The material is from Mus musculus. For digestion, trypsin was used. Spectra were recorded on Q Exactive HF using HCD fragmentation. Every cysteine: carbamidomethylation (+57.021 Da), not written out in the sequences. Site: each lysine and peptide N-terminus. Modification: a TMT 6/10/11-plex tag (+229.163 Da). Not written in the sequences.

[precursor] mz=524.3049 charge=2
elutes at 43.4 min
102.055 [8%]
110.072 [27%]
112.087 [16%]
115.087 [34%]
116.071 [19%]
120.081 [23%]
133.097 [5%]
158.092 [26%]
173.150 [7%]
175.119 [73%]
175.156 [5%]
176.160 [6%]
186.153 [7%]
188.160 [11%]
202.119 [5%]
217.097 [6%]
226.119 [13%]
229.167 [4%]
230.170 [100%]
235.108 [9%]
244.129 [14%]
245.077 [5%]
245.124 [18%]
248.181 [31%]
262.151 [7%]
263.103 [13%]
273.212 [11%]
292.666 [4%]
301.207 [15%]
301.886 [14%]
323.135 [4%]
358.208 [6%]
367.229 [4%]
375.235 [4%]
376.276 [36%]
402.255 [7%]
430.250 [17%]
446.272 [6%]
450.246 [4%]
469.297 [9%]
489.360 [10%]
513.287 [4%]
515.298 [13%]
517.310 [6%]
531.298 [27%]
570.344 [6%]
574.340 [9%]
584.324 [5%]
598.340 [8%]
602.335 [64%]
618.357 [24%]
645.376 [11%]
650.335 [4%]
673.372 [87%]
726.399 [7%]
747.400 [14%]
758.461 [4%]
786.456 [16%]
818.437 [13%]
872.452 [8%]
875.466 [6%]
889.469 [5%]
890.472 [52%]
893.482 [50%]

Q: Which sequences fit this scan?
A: AETAALSR [confident, 99%]

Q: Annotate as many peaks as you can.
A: 102.055 immonium E | 112.087 immonium R-NH3 | 158.092 y1-NH3 | 175.119 y1 | 226.119 internal TAA-H2O | 230.170 intact tag | 244.129 internal TAA | 245.124 y2-NH3 | 262.151 y2 | 273.212 a1 | 301.207 b1 | 358.208 y3-NH3 | 375.235 y3 | 402.255 a2 | 430.250 b2 | 446.272 y4 | 513.287 b3-H2O | 515.298 parent-H2O^2+ | 517.310 y5 | 531.298 b3 | 574.340 a4 | 584.324 b4-H2O | 602.335 b4 | 618.357 y6 | 645.376 a5 | 673.372 b5 | 747.400 y7 | 758.461 a6 | 786.456 b6

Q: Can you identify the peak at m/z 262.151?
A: mz=262.151; ion=y2; description=the last 2 residues (SR), charge 1+

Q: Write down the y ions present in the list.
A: y1, y2, y3, y4, y5, y6 and y7.

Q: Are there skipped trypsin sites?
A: Count: 0.

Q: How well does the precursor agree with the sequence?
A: Compared with the calculated m/z (524.3034), the error amounts to +2.8 ppm.